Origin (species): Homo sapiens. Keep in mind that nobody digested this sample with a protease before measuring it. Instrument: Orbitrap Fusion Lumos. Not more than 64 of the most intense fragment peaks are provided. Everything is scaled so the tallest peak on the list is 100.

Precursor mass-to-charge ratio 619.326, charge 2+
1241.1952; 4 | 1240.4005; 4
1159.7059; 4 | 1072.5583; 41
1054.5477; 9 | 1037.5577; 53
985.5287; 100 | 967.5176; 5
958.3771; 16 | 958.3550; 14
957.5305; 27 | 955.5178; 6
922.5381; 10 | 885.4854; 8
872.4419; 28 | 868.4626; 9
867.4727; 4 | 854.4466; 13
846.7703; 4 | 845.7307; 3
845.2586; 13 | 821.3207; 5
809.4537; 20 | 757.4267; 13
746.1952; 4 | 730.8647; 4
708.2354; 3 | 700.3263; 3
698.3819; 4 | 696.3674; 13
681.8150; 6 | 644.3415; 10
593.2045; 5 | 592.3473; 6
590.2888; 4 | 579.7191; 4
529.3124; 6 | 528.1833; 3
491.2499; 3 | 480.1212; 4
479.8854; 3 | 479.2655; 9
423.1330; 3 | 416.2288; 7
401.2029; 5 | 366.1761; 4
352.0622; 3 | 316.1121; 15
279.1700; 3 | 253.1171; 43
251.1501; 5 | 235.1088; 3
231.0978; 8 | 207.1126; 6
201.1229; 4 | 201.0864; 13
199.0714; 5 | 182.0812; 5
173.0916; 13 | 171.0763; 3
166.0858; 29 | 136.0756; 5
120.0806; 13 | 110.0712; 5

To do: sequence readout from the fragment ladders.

A precursor at m/z 619.326 with charge 2+ means a neutral mass of 1236.637 Da.

Series: y; read from: C-terminus; start: water plus a proton (19.018):
y1 166.0858: +147.0680 = F
y2 253.1171: +87.0313 = S
y? 696.3674: +443.2503 = residues left unassigned
y? 809.4537: +113.0863 = L/I
y? 922.5381: +113.0844 = L/I
y? 1037.5577: +115.0196 = D
MH+ minus the last y ion: 200.09 = maybe A + E; order not shown

From the N-terminus, the b series, with one proton (1.007) as its origin:
b2 201.0864: +200.0791 = maybe A + E, or C + P; order not shown
b3 316.1121: +115.0257 = D
b? 698.3819: +382.2698 = residues left unassigned
b? 872.4419: +174.0600 = maybe A + C, or S + S; order not shown
b? 985.5287: +113.0868 = L/I
b? 1072.5583: +87.0296 = S
From the last b ion to the whole peptide (MH+ - H2O): 147.08 = F

Given the precursor mass, the b ion at 698.3819 and the y ion at 696.3674 break bonds that are 156.10 apart: R

Reading, N- to C-terminus: <gap 200.0791>DLLR<gap 174.0600>LSF (unresolved stretches are given as masses). I and L are not distinguished.

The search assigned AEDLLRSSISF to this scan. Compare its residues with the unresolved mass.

- AE: calculated 200.080, observed 200.0791
- SS: calculated 174.064, observed 174.0600
The peptide's calculated mass is 1236.635 Da.

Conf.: 0.99
Annotation:
985.5287: b9
1037.5577: y9
253.1171: y2
1072.5583: b10
166.0858: y1
872.4419: b8
957.5305: a9
809.4537: y7
316.1121: b3
201.0864: b2
696.3674: y6
120.0806: imm F
173.0916: a2
922.5381: y8
1054.5477: b10-H2O
967.5176: b9-H2O
698.3819: b6
201.1229: SI internal
235.1088: y2-H2O